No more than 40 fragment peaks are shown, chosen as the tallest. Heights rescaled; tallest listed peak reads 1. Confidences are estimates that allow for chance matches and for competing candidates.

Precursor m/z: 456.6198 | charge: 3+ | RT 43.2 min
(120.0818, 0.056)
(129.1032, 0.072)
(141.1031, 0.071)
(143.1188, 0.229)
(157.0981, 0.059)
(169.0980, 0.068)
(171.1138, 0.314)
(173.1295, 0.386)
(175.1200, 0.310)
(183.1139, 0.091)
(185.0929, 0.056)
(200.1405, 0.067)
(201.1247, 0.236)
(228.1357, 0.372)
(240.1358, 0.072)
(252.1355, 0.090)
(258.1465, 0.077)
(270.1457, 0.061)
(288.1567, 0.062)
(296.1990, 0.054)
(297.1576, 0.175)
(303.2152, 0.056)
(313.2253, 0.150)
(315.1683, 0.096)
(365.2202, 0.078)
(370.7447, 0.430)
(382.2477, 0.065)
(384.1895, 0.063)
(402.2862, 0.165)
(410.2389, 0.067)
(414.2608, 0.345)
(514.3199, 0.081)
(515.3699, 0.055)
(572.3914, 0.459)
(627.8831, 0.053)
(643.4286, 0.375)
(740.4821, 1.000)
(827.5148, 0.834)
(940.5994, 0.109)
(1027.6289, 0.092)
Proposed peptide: LGGLSISPAGIVKR (99%)
Chemical formula: C61H110N18O17 | Monoisotopic mass: 1366.8296 Da | Mass error: +5.8 ppm | Bond coverage: 13 of 13 | From protein: Histone deacetylase 11 (HDAC11, Q96DB2)
Fragment assignments: y1 (175.1200), y2 (303.2152), y3 (402.2862), y4 (515.3699), y5 (572.3914), y6 (643.4286), y7 (740.4821), y7 2+ (370.7447), y8 (827.5148), y8 2+ (414.2608), y9 (940.5994), y10 (1027.6289), y10 2+ (514.3199), y13 2+ (627.8831), b2 (171.1138), b3 (228.1357), b5-H2O (410.2389), a2 (143.1188), a3 (200.1405), internal-PA-CO (141.1031), internal-SP-CO (157.0981), internal-PA (169.0980), internal-LS-CO (173.1295), internal-LS-H2O (183.1139), internal-SP (185.0929), internal-LS (201.1247), internal-GLS-H2O (240.1358), internal-GLS (258.1465), internal-SIS-H2O (270.1457), internal-SIS (288.1567), internal-GGLS (315.1683)

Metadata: The sample under study is from Homo sapiens. Protein digestion was performed with trypsin. The peptide ions were fragmented by HCD.